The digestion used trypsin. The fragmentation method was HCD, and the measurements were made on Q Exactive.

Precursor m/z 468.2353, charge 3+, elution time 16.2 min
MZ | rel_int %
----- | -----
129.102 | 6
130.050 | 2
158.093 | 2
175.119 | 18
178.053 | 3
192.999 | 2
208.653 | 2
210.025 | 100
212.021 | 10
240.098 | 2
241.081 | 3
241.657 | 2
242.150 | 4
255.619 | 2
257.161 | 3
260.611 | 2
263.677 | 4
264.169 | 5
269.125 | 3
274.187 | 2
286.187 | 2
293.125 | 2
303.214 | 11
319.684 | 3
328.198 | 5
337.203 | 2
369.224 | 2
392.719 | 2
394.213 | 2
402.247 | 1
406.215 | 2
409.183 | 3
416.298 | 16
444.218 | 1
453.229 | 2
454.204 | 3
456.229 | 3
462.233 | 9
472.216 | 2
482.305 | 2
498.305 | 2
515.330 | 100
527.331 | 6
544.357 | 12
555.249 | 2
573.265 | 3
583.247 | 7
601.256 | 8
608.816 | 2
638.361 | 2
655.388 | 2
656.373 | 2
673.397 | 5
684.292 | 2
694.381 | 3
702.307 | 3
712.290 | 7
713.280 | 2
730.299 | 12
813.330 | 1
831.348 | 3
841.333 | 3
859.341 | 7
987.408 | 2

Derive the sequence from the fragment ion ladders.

Given a precursor m/z of 468.2353 and a charge of 3+, the neutral mass equals 1401.684 Da.

y series (read from the C-terminus; start 19.018, water plus a proton):
y1 175.119: +156.101 = R
y2 303.214: +128.095 = K
y3 416.298: +113.084 = L/I
y4 544.357: +128.059 = Q
y5 673.397: +129.040 = E
Beyond the last y ion, up to the whole peptide (MH+): 729.29 = a gap of unknown composition

b ladder (N-terminus first), start = proton (1.007):
b? 472.216: +471.209 = a gap of unknown composition
b? 601.256: +129.040 = E
b? 730.299: +129.043 = E
b? 859.341: +129.042 = E
b? 987.408: +128.067 = Q
What remains between the final b ion and the whole peptide (MH+, less water)? 397.27 = a gap of unknown composition

Sequence with mass gaps: <gap 471.209>EEEQLKR. Any L could be I.

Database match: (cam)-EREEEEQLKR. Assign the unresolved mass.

471.209: (cam)-ERE, 471.208 by calculation
The peptide's calculated mass is 1401.685 Da.

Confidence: 0.85
What each peak is:
158.093  y1-NH3
175.119  y1
208.653  y3++
264.169  y4-NH3++
286.187  y2-NH3
303.214  y2
328.198  y5-H2O++
337.203  y5++
392.719  y6-H2O++
406.215  y9+++
416.298  y3
444.218  a3
454.204  b3-H2O
462.233  precursor-H2O+++
472.216  b3
527.331  y4-NH3
544.357  y4
573.265  a4
583.247  b4-H2O
601.256  b4
608.816  y9++
655.388  y5-H2O
656.373  y5-NH3
673.397  y5
702.307  a5
712.290  b5-H2O
713.280  b5-NH3
730.299  b5
831.348  a6
841.333  b6-H2O
859.341  b6
987.408  b7